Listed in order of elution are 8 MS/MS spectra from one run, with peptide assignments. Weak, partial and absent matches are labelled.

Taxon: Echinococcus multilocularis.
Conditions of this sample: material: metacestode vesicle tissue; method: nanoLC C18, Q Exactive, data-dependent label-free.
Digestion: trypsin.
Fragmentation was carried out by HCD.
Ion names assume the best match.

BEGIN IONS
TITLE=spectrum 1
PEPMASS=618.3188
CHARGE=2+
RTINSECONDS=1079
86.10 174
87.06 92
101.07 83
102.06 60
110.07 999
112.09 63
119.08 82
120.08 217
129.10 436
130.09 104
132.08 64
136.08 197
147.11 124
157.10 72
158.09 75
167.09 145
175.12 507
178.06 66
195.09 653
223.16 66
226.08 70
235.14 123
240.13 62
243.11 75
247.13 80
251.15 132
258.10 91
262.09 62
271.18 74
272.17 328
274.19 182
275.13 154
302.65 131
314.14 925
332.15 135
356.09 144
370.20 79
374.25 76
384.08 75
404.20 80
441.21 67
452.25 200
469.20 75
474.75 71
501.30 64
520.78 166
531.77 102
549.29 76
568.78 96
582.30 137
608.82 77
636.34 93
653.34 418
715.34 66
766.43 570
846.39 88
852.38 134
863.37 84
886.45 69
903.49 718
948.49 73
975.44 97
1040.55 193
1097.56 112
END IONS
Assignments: 86.10 immonium L/I | 110.07 immonium H | 112.09 immonium R-NH3 | 136.08 immonium Y | 158.09 y(1)-NH3 | 167.09 a(2) | 175.12 y(1) | 195.09 b(2) | 223.16 internal HL-CO | 247.13 internal HH-CO | 251.15 internal HL | 271.18 y(2)-NH3 | 275.13 internal HH | 314.14 b(3)-H2O | 332.15 b(3) | 441.21 a(4) | 452.25 y(7)++ | 469.20 b(4) | 520.78 y(8)++ | 549.29 y(9)++ | 582.30 y(4) | 653.34 y(5) | 766.43 y(6) | 886.45 y(7)-NH3 | 903.49 y(7) | 1040.55 y(8) | 1097.56 y(9)
Peptide: HGHHLAYMLR isolated at M+1 [99%]
Intensity explained: 64%; Protein's organism: Echinococcus multilocularis

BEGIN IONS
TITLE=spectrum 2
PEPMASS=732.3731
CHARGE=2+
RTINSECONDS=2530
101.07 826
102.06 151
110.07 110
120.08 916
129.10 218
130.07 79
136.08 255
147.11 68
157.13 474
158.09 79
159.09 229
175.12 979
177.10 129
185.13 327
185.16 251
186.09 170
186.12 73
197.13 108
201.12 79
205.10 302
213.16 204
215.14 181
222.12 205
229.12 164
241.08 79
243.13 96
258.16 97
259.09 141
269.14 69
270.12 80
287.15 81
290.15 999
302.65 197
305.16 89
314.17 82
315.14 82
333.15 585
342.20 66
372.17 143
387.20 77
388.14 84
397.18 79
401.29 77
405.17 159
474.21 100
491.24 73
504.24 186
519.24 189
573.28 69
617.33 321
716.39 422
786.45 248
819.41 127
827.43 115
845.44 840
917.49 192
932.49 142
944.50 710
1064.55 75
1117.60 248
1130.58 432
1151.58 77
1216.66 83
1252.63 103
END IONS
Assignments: 101.07 immonium Q | 102.06 immonium E | 120.08 immonium F | 158.09 y(1)-NH3 | 159.09 immonium W | 175.12 y(1) | 177.10 a(2) | 185.16 internal VL-CO | 186.09 internal GQ | 201.12 internal VE-CO | 205.10 b(2) | 213.16 internal VL | 229.12 internal VE | 290.15 y(2) | 305.16 a(3) | 315.14 b(3)-H2O | 333.15 b(3) | 342.20 internal EVL | 405.17 y(3) | 491.24 a(4) | 504.24 y(4) | 519.24 b(4) | 617.33 y(5) | 716.39 y(6) | 827.43 y(7)-H2O | 845.44 y(7) | 944.50 y(8) | 1130.58 y(9)
Peptide: FGQWVEVLVDDR isolated at M+1 [99%]
Intensity explained: 66%; Protein's organism: Echinococcus multilocularis

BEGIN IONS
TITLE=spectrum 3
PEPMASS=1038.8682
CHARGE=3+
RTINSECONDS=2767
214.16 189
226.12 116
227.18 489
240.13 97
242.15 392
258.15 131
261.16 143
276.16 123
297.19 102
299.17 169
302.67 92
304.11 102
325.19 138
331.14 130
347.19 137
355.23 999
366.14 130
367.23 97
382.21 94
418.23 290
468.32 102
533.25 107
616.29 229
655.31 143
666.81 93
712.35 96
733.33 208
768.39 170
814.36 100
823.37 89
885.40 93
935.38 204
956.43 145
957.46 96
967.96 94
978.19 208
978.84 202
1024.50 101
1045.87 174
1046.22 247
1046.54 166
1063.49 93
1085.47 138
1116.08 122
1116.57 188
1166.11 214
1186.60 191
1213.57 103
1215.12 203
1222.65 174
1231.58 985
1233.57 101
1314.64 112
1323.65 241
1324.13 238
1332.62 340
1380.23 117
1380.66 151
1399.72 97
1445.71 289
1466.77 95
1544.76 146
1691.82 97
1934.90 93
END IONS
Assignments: 214.16 internal LQ-CO | 227.18 b(2) | 242.15 internal LQ | 258.15 y(2)-H2O | 276.16 y(2) | 297.19 internal PAK | 299.17 internal QLG | 325.19 internal PNL | 331.14 internal LGC(cam) | 347.19 y(3) | 355.23 b(3) | 382.21 internal GPNL | 418.23 y(4) | 468.32 b(4) | 533.25 y(5) | 616.29 y(12)++ | 666.81 y(13)++ | 733.33 y(7) | 935.38 y(9) | 967.96 y(18)++ | 1024.50 y(19)++ | 1063.49 y(10) | 1186.60 y(22)++ | 1213.57 y(12)-H2O | 1215.12 y(23)++ | 1231.58 y(12) | 1314.64 y(25)-H2O++ | 1323.65 y(25)++ | 1332.62 y(13) | 1445.71 y(14) | 1544.76 y(15) | 1691.82 y(16) | 1934.90 y(18)
Peptide: LLQLGC(cam)GPNLLNEFVLTPAKSDAEDAAEK isolated at M+1 [99%]
Intensity explained: 63%; Protein's organism: Echinococcus multilocularis

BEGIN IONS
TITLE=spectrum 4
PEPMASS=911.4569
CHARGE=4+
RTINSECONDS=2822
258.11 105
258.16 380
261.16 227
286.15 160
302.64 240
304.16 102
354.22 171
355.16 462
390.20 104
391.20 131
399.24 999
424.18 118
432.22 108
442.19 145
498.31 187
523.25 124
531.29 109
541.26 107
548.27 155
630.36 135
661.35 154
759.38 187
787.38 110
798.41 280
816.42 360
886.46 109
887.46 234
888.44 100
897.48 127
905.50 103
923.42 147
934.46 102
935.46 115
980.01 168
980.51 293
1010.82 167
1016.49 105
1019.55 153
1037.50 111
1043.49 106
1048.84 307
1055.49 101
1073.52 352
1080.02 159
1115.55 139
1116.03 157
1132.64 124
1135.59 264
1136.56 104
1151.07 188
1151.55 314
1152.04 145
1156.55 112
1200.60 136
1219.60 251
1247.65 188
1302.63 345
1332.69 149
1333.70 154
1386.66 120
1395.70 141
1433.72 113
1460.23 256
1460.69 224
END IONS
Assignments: 355.16 internal PQE | 391.20 y(7)-NH3++ | 399.24 b(3) | 442.19 internal PQES | 498.31 b(4) | 541.26 internal PQESV | 548.27 y(5) | 661.35 y(6) | 798.41 y(7) | 897.48 y(8) | 923.42 y(16)++ | 1016.49 y(28)+++ | 1048.84 y(29)+++ | 1080.02 y(19)++ | 1115.55 y(20)++ | 1151.07 y(21)++ | 1200.60 y(22)++ | 1302.63 y(24)++ | 1386.66 y(26)-H2O++ | 1395.70 y(26)++ | 1460.23 y(27)++
Peptide: LVWVPQESVGFVAASIISEDKDDC(cam)VVHLQESGK isolated at M+1 [70%]; LVWVPQ(deam)ESVGFVAASIISEDKDDC(cam)VVHLQESGK [20%]
Protein's organism: Echinococcus multilocularis

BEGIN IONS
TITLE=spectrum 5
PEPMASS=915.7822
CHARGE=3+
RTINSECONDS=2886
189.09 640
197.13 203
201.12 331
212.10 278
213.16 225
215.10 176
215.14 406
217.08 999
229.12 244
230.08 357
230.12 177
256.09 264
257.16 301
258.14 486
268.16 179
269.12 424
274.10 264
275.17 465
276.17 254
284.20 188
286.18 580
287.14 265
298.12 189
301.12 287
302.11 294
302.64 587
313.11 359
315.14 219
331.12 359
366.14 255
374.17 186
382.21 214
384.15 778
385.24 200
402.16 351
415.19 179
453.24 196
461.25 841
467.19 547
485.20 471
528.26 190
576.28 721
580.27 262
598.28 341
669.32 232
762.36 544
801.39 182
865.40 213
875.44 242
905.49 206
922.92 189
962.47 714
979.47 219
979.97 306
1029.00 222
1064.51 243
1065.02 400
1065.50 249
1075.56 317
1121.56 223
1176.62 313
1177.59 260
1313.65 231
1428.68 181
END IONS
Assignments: 189.09 a(2) | 197.13 internal TL-H2O | 201.12 internal IS | 212.10 internal GAT-H2O | 213.16 internal VI | 215.14 internal TL | 217.08 b(2) | 229.12 internal ID | 230.08 internal DGG | 230.12 internal GAT | 256.09 b(3)-H2O | 257.16 y(2)-H2O | 258.14 y(2)-NH3 | 268.16 internal ATL-H2O | 274.10 b(3) | 275.17 y(2) | 284.20 internal LAV | 286.18 internal ATL | 287.14 internal GGAT | 301.12 internal DGGA | 302.11 internal WD | 313.11 b(4)-H2O | 315.14 internal WQ | 331.12 b(4) | 374.17 a(5) | 384.15 b(5)-H2O | 385.24 internal TLAV | 402.16 b(5) | 461.25 y(3) | 485.20 b(6)-H2O | 576.28 y(4) | 598.28 b(7)-H2O | 669.32 b(8)-H2O | 762.36 y(5) | 865.40 y(14)++ | 875.44 y(6) | 922.92 y(15)++ | 962.47 y(7) | 979.47 y(16)++ | 979.97 y(16)++ 13C | 1029.00 y(17)++ | 1064.51 y(18)++ | 1075.56 y(8) | 1176.62 y(9) | 1313.65 y(10) | 1428.68 y(11)
Peptide: TDGGATLAVIDEATDHTISLWDWQK isolated at M+2 [99%]
Intensity explained: 77%; Protein's organism: Echinococcus multilocularis

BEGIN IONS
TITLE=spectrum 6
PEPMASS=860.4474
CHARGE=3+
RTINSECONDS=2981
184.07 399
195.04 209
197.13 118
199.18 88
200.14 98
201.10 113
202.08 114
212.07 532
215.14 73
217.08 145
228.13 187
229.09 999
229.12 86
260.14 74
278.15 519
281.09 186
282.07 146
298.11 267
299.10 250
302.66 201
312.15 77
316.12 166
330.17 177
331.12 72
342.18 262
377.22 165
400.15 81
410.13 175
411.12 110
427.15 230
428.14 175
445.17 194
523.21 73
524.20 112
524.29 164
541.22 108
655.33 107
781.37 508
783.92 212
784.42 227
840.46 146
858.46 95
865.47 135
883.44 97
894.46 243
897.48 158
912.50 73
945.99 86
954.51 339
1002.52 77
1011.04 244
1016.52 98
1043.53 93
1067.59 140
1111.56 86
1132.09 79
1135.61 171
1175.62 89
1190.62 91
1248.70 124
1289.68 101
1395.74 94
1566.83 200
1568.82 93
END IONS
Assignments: 184.07 internal NS-H2O | 200.14 internal LN-CO | 201.10 a(2) | 202.08 internal NS | 212.07 b(2)-NH3 | 217.08 internal SE | 228.13 internal LN | 229.09 b(2) | 260.14 y(2)-H2O | 278.15 y(2) | 298.11 b(3)-H2O | 299.10 b(3)-NH3 | 312.15 internal SEL-H2O | 316.12 b(3) | 330.17 internal SEL | 331.12 internal NSE | 342.18 internal LNN | 377.22 y(3) | 427.15 b(4)-H2O | 428.14 b(4)-NH3 | 445.17 b(4) | 524.29 y(4) | 541.22 b(5)-NH3 | 655.33 y(5) | 783.92 y(13)++ | 784.42 y(13)++ 13C | 840.46 y(14)++ | 865.47 y(7) | 897.48 y(15)++ | 945.99 y(16)-NH3++ | 954.51 y(16)++ | 1002.52 y(17)-NH3++ | 1011.04 y(17)++ | 1067.59 y(18)++ | 1132.09 y(19)++ | 1135.61 y(9) | 1175.62 y(20)++ | 1248.70 y(10) | 1566.83 y(13)
Peptide: NNSELLNNLGNFINRPLMFVMK isolated at M+1 [99%]
Intensity explained: 71%; Protein's organism: Echinococcus multilocularis

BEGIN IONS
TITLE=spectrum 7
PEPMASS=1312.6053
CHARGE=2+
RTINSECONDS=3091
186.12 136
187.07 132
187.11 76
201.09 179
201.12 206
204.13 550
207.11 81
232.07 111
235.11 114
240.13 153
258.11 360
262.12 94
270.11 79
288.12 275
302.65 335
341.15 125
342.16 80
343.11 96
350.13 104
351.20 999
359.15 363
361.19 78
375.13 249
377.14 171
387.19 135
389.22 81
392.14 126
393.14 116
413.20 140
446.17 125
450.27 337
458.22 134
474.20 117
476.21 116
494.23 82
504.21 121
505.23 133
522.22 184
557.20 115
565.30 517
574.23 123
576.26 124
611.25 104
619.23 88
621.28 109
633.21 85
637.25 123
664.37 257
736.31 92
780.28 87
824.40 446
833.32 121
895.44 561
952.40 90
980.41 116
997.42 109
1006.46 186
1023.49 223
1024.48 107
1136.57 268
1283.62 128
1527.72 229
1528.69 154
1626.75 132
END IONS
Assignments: 186.12 y(2)-H2O | 187.07 internal GE | 187.11 y(2)-NH3 | 201.09 internal EA | 201.12 b(2) | 204.13 y(2) | 207.11 internal AY-CO | 232.07 internal AC(cam) | 235.11 internal AY | 240.13 b(3)-H2O | 258.11 internal GEA | 262.12 internal NF | 270.11 internal TGE-H2O | 288.12 internal TGE | 350.13 internal AYD | 351.20 y(3) | 359.15 internal TGEA | 361.19 internal NFV | 375.13 internal C(cam)VD | 377.14 internal DNF | 387.19 b(4) | 389.22 internal FLQ | 392.14 internal DEF | 393.14 internal YDN | 446.17 internal AC(cam)VD | 450.27 y(4) | 458.22 b(5) | 476.21 internal DNFV | 505.23 internal DEFL | 565.30 y(5) | 621.28 b(6) | 664.37 y(6) | 736.31 b(7) | 824.40 y(7) | 833.32 b(8)-NH3 | 895.44 y(8) | 980.41 b(9)-NH3 | 997.42 b(9) | 1006.46 y(9)-NH3 | 1023.49 y(9) | 1136.57 y(10) | 1283.62 y(11) | 1527.72 y(13)
Peptide: VTGEAYDNFVDEFLQAC(cam)VDVFGK isolated at M+1 [99%]
Intensity explained: 78%; Protein's organism: Echinococcus multilocularis

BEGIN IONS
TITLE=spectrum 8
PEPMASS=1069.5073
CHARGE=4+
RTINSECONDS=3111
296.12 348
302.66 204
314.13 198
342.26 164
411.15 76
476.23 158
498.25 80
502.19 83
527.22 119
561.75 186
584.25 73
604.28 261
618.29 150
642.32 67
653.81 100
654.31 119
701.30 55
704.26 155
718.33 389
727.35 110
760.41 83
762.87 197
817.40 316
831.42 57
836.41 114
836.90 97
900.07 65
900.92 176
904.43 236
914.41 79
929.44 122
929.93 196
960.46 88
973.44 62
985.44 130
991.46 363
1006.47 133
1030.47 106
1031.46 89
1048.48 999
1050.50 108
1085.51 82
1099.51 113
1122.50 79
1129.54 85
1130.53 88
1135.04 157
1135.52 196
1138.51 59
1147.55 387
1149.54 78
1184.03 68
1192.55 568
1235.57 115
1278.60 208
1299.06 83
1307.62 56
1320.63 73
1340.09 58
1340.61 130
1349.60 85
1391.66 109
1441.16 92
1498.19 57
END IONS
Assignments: 296.12 internal PDT-H2O | 314.13 internal PDT | 476.23 y(3) | 498.25 internal PDTLA | 502.19 b(4) | 527.22 internal PGWAD | 561.75 b(10)++ | 604.28 y(5) | 618.29 b(11)++ | 653.81 b(12)++ | 654.31 b(12)++ 13C | 701.30 y(6)-NH3 | 704.26 b(6) | 718.33 y(6) | 727.35 b(13)++ | 762.87 b(14)++ | 817.40 y(7) | 836.41 b(15)++ | 900.92 b(16)++ | 904.43 y(8) | 914.41 b(8) | 929.44 b(17)++ | 929.93 b(17)++ 13C | 973.44 y(9)-H2O | 985.44 b(9) | 991.46 y(9) | 1006.47 b(19)++ | 1030.47 y(10)-H2O | 1031.46 y(10)-NH3 | 1048.48 y(10) | 1099.51 b(20)++ | 1122.50 b(10) | 1129.54 y(11)-H2O | 1130.53 y(11)-NH3 | 1135.04 b(21)++ | 1147.55 y(11) | 1184.03 b(22)-NH3++ | 1192.55 b(22)++ | 1235.57 b(11) | 1278.60 y(12) | 1340.09 b(25)-H2O++ | 1340.61 b(25)-NH3++ | 1391.66 y(13) | 1441.16 b(27)++
Peptide: DRDDAMPLAHIAFAFEGPGWADPDTLALMVGSSVNGAWDR isolated at M+3 [99%]
Intensity explained: 81%; Protein's organism: Echinococcus multilocularis